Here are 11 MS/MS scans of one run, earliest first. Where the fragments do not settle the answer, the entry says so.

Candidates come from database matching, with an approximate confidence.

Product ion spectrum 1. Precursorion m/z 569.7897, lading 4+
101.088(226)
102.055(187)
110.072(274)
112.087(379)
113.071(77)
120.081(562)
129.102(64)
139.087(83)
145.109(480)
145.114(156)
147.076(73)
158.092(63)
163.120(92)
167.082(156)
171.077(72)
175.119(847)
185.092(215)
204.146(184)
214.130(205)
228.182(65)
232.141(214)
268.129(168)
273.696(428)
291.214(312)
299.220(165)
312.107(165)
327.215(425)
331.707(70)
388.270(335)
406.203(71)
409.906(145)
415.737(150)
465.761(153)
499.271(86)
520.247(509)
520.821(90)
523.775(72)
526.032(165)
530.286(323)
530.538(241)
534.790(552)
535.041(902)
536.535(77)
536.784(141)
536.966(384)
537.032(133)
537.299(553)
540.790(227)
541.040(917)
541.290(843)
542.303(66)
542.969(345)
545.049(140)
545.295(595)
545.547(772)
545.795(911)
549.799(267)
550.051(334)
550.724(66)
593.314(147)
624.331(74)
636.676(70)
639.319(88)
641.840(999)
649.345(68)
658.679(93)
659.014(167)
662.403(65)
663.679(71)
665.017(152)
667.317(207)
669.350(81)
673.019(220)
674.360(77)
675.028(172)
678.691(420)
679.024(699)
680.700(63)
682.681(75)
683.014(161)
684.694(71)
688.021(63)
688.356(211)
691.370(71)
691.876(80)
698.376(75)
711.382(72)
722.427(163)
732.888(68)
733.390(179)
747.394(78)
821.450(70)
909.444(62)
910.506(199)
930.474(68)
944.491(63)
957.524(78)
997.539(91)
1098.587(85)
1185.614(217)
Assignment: no peptide assigned

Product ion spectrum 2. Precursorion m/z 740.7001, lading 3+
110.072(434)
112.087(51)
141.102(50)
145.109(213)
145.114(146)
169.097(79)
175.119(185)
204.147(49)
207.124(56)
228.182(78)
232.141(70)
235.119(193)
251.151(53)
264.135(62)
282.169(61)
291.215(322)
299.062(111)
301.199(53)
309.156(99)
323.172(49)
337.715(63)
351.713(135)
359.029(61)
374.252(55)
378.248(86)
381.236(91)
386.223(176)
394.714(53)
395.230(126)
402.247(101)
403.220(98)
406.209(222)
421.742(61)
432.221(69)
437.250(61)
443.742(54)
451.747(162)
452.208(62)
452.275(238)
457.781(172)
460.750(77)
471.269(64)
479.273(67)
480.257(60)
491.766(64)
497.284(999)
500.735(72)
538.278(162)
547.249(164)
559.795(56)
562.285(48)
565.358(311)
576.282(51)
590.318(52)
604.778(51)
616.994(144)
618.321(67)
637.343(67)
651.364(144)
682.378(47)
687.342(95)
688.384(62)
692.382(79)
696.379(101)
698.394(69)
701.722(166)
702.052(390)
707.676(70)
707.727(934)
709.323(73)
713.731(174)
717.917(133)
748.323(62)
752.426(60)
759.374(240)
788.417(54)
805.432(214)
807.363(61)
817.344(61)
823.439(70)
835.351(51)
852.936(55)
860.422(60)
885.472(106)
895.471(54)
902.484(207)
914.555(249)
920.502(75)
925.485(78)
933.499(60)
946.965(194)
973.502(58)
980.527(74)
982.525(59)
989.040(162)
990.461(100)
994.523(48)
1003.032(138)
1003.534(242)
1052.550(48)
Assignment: (itraq4)-HVALHSASNGT(ph)PPAGTPPGAR via the M+1 peak
Est. probability: 0.90
PTMs: an iTRAQ 4-plex tag on the N-terminus and phosphorylation on T11
Interpreted peaks: imm H at 110.072 | imm R-NH3 at 112.087 | tag ion at 145.109 | y1 at 175.119 | b1 at 282.169 | int. PPAG at 323.172 | b5^2 at 351.713 | b2 at 381.236 | b6-H2O^2 at 386.223 | b6^2 at 395.230 | y9-H2O^2 at 403.220 | b7-H2O^2 at 421.742 | y10-H2O^2 at 451.747 | b3 at 452.275 | y10^2 at 460.750 | y5-NH3 at 480.257 | y5 at 497.284 | b10^2 at 559.795 | b4 at 565.358 | y7-H2O at 637.343 | y9-H2O at 805.432 | y9 at 823.439 | y10-H2O at 902.484 | y10 at 920.502 | y11-H3PO4 at 1003.534

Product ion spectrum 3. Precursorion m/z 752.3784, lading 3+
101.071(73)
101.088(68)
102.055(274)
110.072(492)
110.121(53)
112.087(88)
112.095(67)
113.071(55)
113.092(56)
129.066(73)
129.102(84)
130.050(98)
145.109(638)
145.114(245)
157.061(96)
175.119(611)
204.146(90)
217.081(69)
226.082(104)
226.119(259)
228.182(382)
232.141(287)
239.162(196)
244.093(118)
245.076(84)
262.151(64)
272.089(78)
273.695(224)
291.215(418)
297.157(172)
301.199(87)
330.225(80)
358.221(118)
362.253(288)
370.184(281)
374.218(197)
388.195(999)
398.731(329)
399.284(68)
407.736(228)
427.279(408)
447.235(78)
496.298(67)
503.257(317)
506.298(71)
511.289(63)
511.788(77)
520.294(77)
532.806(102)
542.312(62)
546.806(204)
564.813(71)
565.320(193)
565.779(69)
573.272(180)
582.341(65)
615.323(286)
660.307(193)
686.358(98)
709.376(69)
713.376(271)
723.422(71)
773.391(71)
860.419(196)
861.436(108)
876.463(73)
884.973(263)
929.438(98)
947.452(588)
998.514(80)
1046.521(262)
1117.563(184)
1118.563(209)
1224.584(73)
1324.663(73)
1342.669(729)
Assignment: (itraq4)-DDLEDEVALEEGYSALAK(itraq4)
Est. probability: 0.20
Next best: (itraq4)-PSEWNRDTLPSNMYQK(itraq4) via the M+1 peak, 0.15
The evidence is split between these peptides.
Interpreted peaks (first sequence): imm E at 102.055 | tag ion at 145.109 | a1 at 232.141 | y4^2 at 273.695 | y1 at 291.215 | y2 at 362.253 | y6^2 at 398.731 | y17^2 at 998.514

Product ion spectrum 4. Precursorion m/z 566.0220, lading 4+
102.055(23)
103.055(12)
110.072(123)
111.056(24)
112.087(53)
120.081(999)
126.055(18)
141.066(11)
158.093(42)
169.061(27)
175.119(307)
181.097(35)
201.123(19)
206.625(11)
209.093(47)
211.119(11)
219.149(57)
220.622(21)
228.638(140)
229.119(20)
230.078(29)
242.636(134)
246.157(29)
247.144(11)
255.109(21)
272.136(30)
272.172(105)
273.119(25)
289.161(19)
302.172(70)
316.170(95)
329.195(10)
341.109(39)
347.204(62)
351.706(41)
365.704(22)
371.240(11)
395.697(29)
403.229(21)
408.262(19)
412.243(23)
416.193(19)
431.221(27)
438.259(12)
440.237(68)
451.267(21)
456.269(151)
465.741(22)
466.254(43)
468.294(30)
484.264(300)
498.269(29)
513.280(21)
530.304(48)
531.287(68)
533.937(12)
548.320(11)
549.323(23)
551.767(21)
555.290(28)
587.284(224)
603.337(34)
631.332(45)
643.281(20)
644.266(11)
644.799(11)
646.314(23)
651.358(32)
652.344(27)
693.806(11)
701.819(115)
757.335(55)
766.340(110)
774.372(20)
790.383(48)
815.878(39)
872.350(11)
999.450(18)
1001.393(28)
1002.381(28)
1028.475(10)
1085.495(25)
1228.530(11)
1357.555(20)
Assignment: no confident match

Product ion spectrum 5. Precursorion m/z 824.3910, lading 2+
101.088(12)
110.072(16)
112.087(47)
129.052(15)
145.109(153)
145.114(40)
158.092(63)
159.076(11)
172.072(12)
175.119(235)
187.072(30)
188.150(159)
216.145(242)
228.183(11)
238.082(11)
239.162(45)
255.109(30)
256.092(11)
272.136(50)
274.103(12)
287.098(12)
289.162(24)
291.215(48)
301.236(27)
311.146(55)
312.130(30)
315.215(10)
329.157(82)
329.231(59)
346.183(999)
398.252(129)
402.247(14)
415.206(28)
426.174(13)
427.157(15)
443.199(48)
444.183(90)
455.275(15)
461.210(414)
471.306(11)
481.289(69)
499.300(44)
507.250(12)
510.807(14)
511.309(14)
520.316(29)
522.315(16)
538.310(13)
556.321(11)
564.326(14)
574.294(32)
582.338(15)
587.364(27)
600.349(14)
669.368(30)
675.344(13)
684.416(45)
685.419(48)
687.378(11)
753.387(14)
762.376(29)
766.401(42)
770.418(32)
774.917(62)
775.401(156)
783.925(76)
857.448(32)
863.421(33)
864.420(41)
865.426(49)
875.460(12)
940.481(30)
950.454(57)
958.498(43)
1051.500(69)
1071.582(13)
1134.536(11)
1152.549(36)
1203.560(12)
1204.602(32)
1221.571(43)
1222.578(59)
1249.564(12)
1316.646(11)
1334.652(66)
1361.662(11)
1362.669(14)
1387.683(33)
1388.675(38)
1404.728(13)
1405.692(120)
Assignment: no reliable match

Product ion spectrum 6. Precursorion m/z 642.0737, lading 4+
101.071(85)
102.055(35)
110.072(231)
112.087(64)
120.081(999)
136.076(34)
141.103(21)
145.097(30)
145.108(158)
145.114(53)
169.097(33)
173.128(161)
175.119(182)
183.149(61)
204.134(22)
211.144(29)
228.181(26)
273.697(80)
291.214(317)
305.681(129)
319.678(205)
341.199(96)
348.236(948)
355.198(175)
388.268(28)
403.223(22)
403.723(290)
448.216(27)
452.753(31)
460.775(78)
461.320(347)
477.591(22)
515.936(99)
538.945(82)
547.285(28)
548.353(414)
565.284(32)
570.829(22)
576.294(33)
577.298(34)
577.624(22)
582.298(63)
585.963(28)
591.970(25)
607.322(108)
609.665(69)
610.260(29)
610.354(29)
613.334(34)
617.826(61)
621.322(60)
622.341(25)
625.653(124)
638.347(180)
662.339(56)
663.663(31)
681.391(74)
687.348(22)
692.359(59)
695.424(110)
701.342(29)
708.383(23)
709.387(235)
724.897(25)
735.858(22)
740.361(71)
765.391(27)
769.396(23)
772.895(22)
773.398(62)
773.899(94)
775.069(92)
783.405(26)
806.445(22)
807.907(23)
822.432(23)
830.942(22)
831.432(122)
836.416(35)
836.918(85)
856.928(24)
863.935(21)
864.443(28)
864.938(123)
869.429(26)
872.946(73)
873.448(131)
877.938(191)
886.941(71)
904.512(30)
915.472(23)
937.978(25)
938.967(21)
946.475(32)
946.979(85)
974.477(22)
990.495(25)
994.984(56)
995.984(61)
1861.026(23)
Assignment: no confident match

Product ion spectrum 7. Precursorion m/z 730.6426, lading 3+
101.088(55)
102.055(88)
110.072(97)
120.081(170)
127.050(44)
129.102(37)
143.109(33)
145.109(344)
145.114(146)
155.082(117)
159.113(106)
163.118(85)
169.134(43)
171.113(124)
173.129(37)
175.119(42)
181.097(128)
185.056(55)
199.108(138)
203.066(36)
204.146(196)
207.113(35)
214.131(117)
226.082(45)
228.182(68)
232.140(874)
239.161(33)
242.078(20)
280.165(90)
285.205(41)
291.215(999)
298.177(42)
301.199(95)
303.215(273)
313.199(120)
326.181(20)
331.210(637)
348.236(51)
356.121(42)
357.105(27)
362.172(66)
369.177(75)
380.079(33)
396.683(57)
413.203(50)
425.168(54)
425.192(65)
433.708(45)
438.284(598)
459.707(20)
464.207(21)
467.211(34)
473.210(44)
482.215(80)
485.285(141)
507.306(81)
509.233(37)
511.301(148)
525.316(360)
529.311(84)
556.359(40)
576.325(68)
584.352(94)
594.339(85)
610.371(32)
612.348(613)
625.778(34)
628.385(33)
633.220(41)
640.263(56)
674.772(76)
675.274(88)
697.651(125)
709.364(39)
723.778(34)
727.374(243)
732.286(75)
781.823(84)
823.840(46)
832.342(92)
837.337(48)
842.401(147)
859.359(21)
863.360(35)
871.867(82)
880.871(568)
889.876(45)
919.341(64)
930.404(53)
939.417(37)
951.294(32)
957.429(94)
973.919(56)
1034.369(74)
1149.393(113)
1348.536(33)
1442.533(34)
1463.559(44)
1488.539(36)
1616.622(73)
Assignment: no confident match

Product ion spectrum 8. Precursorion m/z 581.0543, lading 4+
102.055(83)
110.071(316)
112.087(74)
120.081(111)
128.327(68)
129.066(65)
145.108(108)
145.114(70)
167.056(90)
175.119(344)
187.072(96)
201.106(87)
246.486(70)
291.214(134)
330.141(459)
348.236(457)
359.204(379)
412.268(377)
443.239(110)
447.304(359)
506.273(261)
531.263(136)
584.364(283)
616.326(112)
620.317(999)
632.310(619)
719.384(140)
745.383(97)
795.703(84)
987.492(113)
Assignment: not identified

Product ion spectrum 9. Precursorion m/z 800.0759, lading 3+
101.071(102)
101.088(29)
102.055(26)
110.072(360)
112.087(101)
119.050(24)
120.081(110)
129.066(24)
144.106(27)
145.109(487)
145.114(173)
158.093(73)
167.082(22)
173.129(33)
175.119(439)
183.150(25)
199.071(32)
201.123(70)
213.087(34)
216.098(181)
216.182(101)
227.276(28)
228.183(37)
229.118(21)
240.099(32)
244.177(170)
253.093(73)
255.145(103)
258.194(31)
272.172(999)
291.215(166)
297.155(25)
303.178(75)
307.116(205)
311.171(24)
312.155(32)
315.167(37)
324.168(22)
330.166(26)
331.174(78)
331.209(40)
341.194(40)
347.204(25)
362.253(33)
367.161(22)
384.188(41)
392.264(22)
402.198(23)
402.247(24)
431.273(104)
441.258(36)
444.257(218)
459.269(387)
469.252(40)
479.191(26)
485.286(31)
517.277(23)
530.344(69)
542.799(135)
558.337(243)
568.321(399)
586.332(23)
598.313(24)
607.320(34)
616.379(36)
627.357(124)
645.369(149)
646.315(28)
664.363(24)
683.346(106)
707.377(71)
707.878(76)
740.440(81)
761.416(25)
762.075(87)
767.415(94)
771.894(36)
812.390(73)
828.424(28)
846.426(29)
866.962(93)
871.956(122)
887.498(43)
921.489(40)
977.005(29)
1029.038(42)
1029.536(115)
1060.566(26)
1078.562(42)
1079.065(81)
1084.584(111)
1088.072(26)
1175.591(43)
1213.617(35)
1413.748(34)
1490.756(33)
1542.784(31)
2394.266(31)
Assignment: no reliable match

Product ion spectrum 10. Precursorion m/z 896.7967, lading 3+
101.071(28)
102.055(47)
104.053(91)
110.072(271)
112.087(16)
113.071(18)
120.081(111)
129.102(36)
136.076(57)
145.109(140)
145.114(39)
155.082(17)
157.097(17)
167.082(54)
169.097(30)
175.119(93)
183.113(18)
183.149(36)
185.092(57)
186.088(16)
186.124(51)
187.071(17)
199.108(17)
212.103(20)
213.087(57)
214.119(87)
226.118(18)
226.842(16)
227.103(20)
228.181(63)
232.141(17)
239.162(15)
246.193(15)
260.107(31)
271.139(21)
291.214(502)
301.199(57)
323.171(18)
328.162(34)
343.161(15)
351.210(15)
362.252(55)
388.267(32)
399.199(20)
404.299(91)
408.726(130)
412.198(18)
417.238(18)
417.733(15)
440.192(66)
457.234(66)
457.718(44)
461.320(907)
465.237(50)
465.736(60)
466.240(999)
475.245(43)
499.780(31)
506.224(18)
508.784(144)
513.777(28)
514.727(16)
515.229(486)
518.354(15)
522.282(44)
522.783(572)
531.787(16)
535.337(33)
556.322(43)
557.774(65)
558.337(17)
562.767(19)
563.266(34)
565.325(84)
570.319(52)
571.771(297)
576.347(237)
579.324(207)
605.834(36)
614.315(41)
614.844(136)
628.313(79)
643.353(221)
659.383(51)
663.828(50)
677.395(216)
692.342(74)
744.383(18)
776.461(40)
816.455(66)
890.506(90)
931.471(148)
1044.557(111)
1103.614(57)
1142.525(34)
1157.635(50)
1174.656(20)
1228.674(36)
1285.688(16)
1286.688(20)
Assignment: unassigned

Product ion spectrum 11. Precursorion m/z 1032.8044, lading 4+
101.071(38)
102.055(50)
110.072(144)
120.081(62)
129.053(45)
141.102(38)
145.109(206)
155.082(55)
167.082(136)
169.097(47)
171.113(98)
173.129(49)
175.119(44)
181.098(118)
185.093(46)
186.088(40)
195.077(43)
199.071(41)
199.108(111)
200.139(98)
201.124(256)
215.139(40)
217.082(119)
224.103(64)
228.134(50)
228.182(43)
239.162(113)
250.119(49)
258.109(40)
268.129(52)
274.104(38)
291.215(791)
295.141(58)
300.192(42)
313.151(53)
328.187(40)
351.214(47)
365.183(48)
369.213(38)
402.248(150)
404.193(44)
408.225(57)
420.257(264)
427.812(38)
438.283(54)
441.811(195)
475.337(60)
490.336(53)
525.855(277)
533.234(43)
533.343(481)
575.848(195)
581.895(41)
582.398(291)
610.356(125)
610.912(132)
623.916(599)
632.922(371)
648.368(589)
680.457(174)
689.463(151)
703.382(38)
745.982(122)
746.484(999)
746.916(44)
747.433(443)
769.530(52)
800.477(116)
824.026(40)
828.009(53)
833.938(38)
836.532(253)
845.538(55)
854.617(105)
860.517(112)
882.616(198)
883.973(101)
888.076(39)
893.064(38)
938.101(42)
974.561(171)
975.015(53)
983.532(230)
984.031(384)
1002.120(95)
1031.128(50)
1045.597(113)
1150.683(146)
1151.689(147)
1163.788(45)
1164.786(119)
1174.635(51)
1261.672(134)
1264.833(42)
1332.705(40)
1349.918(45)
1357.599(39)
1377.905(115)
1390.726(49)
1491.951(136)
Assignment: no peptide assigned

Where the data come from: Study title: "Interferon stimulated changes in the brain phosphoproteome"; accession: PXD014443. The biological material was derived from Mus musculus. Experimental condition: material: primary astrocytes; extract: singly phosphorylated peptides; fraction: 2. The proteins had been digested by trypsin. The mass spectrometer was Q Exactive.